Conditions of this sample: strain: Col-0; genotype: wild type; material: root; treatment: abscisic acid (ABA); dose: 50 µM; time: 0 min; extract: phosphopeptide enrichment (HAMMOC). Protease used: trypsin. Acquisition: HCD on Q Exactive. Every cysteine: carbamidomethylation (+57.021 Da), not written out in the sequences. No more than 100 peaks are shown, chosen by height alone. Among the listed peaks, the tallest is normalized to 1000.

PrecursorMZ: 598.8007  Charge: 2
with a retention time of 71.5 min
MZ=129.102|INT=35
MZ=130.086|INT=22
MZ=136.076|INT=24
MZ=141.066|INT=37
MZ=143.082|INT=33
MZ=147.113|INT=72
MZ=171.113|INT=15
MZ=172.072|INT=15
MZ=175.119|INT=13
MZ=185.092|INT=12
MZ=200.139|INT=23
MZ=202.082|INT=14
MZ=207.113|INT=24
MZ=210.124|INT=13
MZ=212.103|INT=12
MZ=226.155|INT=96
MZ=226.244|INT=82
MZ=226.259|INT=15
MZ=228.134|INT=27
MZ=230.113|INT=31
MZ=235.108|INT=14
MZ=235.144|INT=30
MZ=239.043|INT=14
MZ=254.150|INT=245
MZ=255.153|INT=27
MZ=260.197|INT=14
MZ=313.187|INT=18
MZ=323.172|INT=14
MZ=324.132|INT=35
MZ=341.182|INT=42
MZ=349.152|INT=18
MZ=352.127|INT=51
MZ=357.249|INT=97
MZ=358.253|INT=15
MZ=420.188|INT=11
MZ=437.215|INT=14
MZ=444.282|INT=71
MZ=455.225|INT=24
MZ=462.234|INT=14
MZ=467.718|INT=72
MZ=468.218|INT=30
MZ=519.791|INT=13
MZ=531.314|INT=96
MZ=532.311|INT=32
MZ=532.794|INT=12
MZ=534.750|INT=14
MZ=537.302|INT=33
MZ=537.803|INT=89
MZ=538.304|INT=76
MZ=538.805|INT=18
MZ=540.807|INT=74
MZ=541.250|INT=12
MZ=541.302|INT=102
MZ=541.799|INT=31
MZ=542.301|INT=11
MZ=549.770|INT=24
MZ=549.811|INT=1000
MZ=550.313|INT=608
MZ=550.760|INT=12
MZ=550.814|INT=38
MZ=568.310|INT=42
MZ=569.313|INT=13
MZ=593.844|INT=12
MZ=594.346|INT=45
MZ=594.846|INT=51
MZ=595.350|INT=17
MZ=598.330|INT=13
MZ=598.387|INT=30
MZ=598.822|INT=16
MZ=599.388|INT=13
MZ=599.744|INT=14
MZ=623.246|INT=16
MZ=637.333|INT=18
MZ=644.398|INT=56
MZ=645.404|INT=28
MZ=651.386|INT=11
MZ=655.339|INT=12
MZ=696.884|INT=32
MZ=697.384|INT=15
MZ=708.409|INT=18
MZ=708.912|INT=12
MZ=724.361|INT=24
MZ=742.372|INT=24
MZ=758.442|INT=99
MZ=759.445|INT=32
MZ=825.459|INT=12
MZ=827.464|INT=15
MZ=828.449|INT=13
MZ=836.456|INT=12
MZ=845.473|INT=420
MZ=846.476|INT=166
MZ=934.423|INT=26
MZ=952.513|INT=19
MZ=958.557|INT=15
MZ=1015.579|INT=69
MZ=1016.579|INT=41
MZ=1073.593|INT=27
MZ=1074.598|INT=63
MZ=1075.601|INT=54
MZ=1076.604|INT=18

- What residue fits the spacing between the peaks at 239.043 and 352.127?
  A residue mass of 113.084, that of leucine or isoleucine (L/I), matches the observed gap of 113.084.

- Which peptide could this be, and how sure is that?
  T[+79.9663]GLSNLSSPLK (0.99)

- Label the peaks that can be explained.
  y(1)-H2O (129.10), y(1)-NH3 (130.09), b(2)-H3PO4 (141.07), y(1) (147.11), int(GL) (171.11), int(SP) (185.09), int(NL-CO) (200.14), int(SN) (202.08), int(NL) (228.13), b(2) (239.04), b(3)-H3PO4 (254.15), b(3)-H3PO4+i (255.15), y(2) (260.20), a(3) (324.13), b(4)-H3PO4 (341.18), b(3) (352.13), y(3) (357.25), y(3)+i (358.25), y(4) (444.28), b(5)-H3PO4 (455.23), y(5) (531.31), parent-H3PO4(2+) (549.81), parent-H3PO4(2+)+i (550.31), parent-H3PO4(2+)+2i (550.81), b(6)-H3PO4 (568.31), b(6)-H3PO4+i (569.31), y(6) (644.40), y(6)+i (645.40), b(7)-H3PO4 (655.34), b(8)-H3PO4 (742.37), y(7) (758.44), y(7)+i (759.45), y(8)-H2O (827.46), y(8)-NH3 (828.45), y(8) (845.47), y(8)+i (846.48), b(10)-H3PO4 (952.51), y(9) (958.56), y(10) (1015.58), y(10)+i (1016.58)